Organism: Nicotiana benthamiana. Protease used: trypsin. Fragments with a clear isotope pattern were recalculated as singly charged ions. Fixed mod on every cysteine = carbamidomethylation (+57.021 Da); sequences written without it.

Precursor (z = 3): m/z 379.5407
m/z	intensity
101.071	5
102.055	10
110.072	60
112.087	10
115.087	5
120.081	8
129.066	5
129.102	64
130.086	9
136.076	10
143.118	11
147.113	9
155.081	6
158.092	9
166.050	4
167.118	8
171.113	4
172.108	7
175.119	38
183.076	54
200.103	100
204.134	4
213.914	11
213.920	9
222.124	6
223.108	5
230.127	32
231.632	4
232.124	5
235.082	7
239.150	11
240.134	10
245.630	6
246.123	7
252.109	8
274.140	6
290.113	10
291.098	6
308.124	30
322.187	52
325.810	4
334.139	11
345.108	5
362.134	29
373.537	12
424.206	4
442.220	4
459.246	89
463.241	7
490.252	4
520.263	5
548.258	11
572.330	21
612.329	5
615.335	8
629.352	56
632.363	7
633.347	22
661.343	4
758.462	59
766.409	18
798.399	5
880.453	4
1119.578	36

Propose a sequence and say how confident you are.
1) QKNHGIHFR, 0.99

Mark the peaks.
  101.071 a1
  110.072 Imm-H
  112.087 Imm-R-NH3
  120.081 b2-H2O++
  143.118 int GI-CO
  158.092 y1-NH3
  171.113 int GI
  175.119 y1
  230.127 y3++
  239.150 b2-H2O
  240.134 b2-NH3
  245.630 b4-H2O++
  246.123 b4-NH3++
  252.109 int NH
  274.140 b5-H2O++
  322.187 y2
  373.537 p-H2O+++
  442.220 y3-NH3
  459.246 y3
  490.252 b4-H2O
  548.258 b5-NH3
  572.330 y4
  612.329 y5-NH3
  629.352 y5
  661.343 b6-NH3
  766.409 y6
  798.399 b7-NH3
  880.453 y7

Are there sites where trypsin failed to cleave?
1 left uncut: after K2.

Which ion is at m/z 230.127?
Peak at m/z 230.127, assigned y3++: the last 3 residues (HFR), charge 2+.

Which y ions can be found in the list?
y1, y2, y3, y4, y5, y6 and y7.

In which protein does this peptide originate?
Ribulose bisphosphate carboxylase large chain (rbcL, Q3C1J4, Nicotiana sylvestris), residues 304 to 312.